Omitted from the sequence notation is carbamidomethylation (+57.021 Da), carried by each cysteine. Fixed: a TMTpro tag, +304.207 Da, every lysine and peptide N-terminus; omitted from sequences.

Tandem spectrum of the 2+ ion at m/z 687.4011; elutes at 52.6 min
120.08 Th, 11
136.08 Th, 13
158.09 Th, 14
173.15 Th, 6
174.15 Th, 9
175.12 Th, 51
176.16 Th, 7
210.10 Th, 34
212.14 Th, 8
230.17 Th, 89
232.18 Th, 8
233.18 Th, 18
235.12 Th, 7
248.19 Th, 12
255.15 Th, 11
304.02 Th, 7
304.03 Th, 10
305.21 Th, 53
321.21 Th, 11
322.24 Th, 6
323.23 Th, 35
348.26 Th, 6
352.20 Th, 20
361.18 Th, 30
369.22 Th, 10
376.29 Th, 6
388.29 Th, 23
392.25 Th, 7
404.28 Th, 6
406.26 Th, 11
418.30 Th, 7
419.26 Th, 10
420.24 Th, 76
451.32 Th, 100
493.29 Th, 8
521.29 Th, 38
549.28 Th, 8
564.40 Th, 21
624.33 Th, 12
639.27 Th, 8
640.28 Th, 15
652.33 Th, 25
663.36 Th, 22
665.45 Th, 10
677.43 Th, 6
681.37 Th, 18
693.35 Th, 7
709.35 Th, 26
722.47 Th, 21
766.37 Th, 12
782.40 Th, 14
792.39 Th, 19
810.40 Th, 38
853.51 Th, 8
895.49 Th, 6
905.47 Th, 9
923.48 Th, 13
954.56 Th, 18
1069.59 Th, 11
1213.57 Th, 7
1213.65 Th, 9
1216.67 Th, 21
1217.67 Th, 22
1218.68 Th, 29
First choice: DTMGTIK [99%]
Molecular formula: C47[13C]14H106N10[15N]4O18S
Theoretical neutral mass: 1372.7881 Da
Error: -0.4 ppm
Matched intensity: 43%
Bond coverage: 6 of 6
Fragment matches: 451.32 is y1+ +K, 564.40 is y2+ +I, 665.45 is y3+ +T, 722.47 is y4+ +G, 853.51 is y5+ +M, 954.56 is y6+ +T, 420.24 is b1+ +D, 521.29 is b2+ +T, 652.33 is b3+ +M, 709.35 is b4+ +G, 810.40 is b5+ +T, 923.48 is b6+ +I, 792.39 is b5-H2O+, 905.47 is b6-H2O+, 392.25 is a1+, 493.29 is a2+, 624.33 is a3+, 782.40 is a5+, 895.49 is a6+, 305.21 is tag ion

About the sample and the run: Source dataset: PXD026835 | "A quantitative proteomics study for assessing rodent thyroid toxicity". The sample was sourced from Rattus norvegicus. Recorded for this sample: strain: Wistar (RjHan:WI), male; material: liver; fraction: 1. The sample was digested using trypsin. Measured on Q Exactive HF (HCD).